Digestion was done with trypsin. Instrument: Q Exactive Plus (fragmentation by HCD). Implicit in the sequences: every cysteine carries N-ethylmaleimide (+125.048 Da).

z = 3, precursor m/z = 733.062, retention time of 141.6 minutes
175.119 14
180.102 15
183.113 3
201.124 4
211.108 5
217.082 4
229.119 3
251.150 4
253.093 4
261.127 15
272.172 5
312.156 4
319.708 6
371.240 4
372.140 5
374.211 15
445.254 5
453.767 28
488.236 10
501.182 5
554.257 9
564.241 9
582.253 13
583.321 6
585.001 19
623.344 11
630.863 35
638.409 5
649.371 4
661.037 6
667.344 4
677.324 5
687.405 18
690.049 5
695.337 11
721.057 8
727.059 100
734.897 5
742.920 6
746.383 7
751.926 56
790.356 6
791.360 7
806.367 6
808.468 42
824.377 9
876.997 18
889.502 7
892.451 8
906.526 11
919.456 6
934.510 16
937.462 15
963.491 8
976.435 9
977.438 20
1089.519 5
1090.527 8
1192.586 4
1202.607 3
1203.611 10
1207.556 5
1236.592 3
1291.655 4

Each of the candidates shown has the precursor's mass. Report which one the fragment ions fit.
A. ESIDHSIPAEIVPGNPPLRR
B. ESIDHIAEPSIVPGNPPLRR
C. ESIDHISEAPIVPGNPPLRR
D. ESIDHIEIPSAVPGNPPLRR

Answer: D, ESIDHIEIPSAVPGNPPLRR.

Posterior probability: 0.99
Ion assignments: precursor-H2O+++ at 727.059 | y14++ at 751.926 | y15++ at 808.468 | y12++ at 630.863 | y8++ at 453.767 | y13++ at 687.405 | y16++ at 876.997 | y17++ at 934.510 | b8+ at 937.462 | y1+ at 175.119 | b5+ at 582.253 | y8+ at 906.526 | y17+++ at 623.344 | b6+ at 695.337 | b5-H2O+ at 564.241 | b7+ at 824.377 | a5+ at 554.257 | y8-NH3+ at 889.502 | b8-H2O+ at 919.456 | y5++ at 319.708 | y18+++ at 661.037 | b7-H2O+ at 806.367 | y14-H2O++ at 742.920 | y5+ at 638.409 | b6-H2O+ at 677.324 | y8-NH3++ at 445.254 | y19+++ at 690.049 | SI internal at 201.124 | a6+ at 667.344 | b12+ at 1291.655 | b2+ at 217.082 | HI internal at 251.150 | b3-H2O+ at 312.156 | DH internal at 253.093 | b11+ at 1192.586 | ID internal at 229.119 | SI-H2O internal at 183.113